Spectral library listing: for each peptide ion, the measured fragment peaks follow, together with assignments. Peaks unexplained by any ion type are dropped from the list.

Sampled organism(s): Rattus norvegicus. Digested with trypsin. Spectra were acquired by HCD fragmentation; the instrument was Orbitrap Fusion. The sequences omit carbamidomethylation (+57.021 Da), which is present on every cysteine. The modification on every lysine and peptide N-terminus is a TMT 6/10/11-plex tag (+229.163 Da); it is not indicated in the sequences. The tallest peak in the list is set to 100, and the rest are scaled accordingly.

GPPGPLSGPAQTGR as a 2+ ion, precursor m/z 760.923
155.081 10 internal PG
158.092 12 y(1)-NH3+
175.119 23 y(1)+
215.114 6 y(2)-NH3+
226.118 6 internal GPA
230.170 100 intact tag
252.134 13 internal PPG
259.196 31 a(1)+
287.191 87 b(1)+
297.156 12 internal PAQ
316.162 5 y(3)-NH3+
333.188 11 y(3)+
354.177 6 internal GPAQ
384.245 22 b(2)+
444.220 5 y(4)-NH3+
453.302 10 a(3)+
461.247 5 y(4)+
462.270 12 internal PPGPL
492.266 8 y(10)++
510.323 6 a(4)+
538.319 42 b(4)+
549.302 6 internal PPGPLS
569.304 17 y(12)++
617.830 50 y(13)++
629.336 15 y(6)+
669.331 8 y(7)-NH3+
686.357 35 y(7)+
720.460 22 a(6)+
748.455 18 b(6)+
773.389 36 y(8)+
807.492 9 a(7)+
835.487 18 b(7)+
886.472 9 y(9)+
892.509 33 b(8)+
983.525 26 y(10)+
1032.602 8 a(10)+
1040.546 38 y(11)+
1060.598 8 b(10)+
1120.574 9 y(12)-NH3+
1137.599 62 y(12)+
1216.643 6 y(13)-H2O+
1217.625 14 y(13)-NH3+
1234.652 29 y(13)+
Chance of being right: 0.99